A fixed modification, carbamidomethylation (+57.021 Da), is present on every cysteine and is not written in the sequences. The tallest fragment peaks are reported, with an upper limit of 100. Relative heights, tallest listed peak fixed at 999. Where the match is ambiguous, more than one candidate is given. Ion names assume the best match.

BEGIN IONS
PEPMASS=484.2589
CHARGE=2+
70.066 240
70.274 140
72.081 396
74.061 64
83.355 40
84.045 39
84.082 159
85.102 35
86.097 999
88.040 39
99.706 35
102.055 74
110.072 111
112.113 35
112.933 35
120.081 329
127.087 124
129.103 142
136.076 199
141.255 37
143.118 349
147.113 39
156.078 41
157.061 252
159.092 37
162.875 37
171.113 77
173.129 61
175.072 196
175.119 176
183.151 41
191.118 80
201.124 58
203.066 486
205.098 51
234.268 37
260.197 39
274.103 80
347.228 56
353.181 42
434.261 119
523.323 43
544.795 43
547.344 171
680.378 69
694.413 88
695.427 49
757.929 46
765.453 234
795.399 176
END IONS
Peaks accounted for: 147.113 = y1; 260.197 = y2; 347.228 = y3; 434.261 = y4; 547.344 = y5; 694.413 = y6; 765.453 = y7; 203.066 = b2; 274.103 = b3; 129.103 = y1-H2O; 175.072 = a2; 173.129 = LS-CO internal; 201.124 = LS internal; 84.082 = K-NH3 immonium; 86.097 = L/I immonium; 88.040 = D immonium; 120.081 = F immonium
Best match: SDAFLSSIK (0.99)
Modifications: none | Elemental formula: C43H70N10O15 | Theoretical neutral mass: 966.5022 Da | Precursor error: +1.1 ppm | Intensity explained: 50% | Bonds covered: 7 of 8 | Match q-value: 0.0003 | Order taken from the database: S1-D2

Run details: The origin of the sample is Pseudomonas aeruginosa BWHPSA046. Digest: trypsin. Data acquired on Q Exactive Plus. Processing: isotope clusters collapsed and converted to charge 1; other peaks left as measured.